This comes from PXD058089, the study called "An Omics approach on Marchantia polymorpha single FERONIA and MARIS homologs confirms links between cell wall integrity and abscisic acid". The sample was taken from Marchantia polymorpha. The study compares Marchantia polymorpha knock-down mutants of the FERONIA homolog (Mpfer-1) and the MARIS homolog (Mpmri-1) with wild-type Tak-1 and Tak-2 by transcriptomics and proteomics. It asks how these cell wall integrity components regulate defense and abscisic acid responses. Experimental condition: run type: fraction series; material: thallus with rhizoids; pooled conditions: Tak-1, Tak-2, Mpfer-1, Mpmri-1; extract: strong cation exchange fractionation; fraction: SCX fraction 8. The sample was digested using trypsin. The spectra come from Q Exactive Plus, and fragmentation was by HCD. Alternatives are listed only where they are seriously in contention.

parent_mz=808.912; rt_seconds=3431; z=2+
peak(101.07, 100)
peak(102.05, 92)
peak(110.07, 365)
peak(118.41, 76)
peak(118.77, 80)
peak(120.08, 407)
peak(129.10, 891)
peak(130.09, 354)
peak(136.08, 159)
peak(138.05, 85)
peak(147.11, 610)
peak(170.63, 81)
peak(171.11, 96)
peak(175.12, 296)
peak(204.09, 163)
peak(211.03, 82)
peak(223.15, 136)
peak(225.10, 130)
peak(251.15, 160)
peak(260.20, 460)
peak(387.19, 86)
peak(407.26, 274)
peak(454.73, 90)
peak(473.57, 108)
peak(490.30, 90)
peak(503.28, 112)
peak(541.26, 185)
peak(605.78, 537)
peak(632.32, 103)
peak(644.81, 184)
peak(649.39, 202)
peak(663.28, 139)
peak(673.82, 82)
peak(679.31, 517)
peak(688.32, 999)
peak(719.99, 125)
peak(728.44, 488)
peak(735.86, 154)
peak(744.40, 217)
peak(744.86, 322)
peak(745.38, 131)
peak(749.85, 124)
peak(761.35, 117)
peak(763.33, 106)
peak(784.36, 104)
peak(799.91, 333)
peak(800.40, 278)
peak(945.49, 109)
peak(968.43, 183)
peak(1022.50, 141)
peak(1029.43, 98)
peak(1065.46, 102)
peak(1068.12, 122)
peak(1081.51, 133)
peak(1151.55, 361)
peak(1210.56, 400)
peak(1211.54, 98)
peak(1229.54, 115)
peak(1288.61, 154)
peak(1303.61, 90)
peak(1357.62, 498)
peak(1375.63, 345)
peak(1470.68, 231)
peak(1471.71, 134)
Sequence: KISHEEEDLEFLK
P(correct): 99%
Lower-ranked matches: n/a
Elemental formula: C72H113N17O25 | Theoretical neutral mass: 1615.8094 Da | Bonds covered: 10 of 12 | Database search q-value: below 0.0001 | Measured neutral mass: 1615.809 Da
Matched peaks: immonium E = 102.05 | immonium H = 110.07 | immonium F = 120.08 | y1-H2O = 129.10 | y1-NH3 = 130.09 | y1 = 147.11 | int(SH) = 225.10 | y2 = 260.20 | y3 = 407.26 | b9²⁺ = 541.26 | b10²⁺ = 605.78 | y10²⁺ = 644.81 | y5 = 649.39 | b11²⁺ = 679.31 | y11²⁺ = 688.32 | b12²⁺ = 735.86 | y12²⁺ = 744.86 | precursor-H2O²⁺ = 799.91 | precursor-NH3²⁺ = 800.40 | b8 = 968.43 | y8 = 1022.50 | b9 = 1081.51 | y9 = 1151.55 | b10 = 1210.56 | y10 = 1288.61 | b11 = 1357.62 | y11 = 1375.63 | b12 = 1470.68 | y12-NH3 = 1471.71